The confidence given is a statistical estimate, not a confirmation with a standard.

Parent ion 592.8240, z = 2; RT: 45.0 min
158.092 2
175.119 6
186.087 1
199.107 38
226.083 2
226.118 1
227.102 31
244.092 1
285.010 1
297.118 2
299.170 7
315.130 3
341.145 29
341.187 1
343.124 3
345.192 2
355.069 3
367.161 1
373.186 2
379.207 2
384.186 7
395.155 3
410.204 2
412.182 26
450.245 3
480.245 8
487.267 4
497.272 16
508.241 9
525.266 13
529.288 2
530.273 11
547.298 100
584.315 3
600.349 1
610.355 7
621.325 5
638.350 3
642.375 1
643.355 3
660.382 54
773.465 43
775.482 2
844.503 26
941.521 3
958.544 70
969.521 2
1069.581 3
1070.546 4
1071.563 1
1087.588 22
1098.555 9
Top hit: PENALLPAGFR
Confidence: almost certain
Elemental formula: C54H85N15O15 | Theoretical neutral mass: 1183.6350 Da | Precursor error: -1.3 ppm | Explained intensity: 92% | From protein: Tropomodulin-3 (TMOD3, Q9NYL9) | Location: 41-51 | Taxon: Homo sapiens
Peaks accounted for: y1 (175.119), y3 (379.207), y4 (450.245), y5 (547.298), y6 (660.382), y7 (773.465), y8 (844.503), y9 (958.544), y10 (1087.588), b2 (227.102), b3 (341.145), b4 (412.182), b5 (525.266), b6 (638.350), y1-NH3 (158.092), y5-NH3 (530.273), y6-NH3 (643.355), y9-NH3 (941.521), y10-H2O (1069.581), b4-NH3 (395.155), b5-NH3 (508.241), b6-NH3 (621.325), a2 (199.107), a4 (384.186), a5 (497.272), a6 (610.355), parent-NH3(2+) (584.315), NA internal (186.087), EN-H2O internal (226.083), PAG internal (226.118), EN internal (244.092), ENA-H2O internal (297.118), NAL internal (299.170), ENA internal (315.130), PAGF internal (373.186)

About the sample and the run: In terms of species, the sample is from Homo sapiens. MS2 fragmentation method: HCD.